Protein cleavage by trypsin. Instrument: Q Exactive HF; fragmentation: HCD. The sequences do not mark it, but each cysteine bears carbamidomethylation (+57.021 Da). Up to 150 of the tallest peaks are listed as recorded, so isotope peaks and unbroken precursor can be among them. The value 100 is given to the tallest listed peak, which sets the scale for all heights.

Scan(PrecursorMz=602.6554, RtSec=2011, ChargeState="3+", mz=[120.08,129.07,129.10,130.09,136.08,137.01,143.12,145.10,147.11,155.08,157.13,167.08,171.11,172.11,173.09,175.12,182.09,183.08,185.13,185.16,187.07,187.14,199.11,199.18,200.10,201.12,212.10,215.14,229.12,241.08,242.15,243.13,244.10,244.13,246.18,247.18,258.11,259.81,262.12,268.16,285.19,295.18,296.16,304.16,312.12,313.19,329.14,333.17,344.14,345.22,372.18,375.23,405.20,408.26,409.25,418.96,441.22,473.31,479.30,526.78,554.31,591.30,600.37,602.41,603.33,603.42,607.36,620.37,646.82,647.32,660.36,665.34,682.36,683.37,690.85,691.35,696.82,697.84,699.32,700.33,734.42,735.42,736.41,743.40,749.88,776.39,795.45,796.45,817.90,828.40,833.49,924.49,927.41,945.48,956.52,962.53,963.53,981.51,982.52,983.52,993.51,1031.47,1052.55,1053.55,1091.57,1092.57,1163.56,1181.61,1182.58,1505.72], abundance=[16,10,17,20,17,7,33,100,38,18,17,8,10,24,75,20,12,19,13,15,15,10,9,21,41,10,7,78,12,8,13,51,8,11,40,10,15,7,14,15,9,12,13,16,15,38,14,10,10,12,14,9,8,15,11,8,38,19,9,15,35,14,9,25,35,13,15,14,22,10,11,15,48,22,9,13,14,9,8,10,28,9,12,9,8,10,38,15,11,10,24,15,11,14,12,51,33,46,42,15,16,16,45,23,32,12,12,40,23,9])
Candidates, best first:
- QAIIAQEAGELQLHER [50%]
- QALIAQEAGELQLHER [50%]
The sequence fits with Ile and with Leu.
Neutral mass: 1804.944 Da
Explained peaks, assuming the first: a2 172.11 | y1 175.12 | b2-18 182.09 | b2-17 183.08 | b2 200.10 | int. EAG 258.11 | a3 285.19 | b3-18 295.18 | b3-17 296.16 | y2 304.16 | b3 313.19 | int. AQE 329.14 | y5-17^2 333.17 | b4-18 408.26 | b4-17 409.25 | y3 441.22 | b5-18 479.30 | y9^2 526.78 | y4 554.31 | y10^2 591.30 | b6-18 607.36 | y11-17^2 646.82 | y11-17^2 iso1 647.32 | y5-17 665.34 | y5 682.36 | y5 iso1 683.37 | y12^2 690.85 | y12^2 iso1 691.35 | b14-17^2 743.40 | y6 795.45 | y6 iso1 796.45 | y7 924.49 | y8 981.51 | b10-18 993.51 | y9 1052.55 | y9 iso1 1053.55 | y10-18 1163.56 | y10 1181.61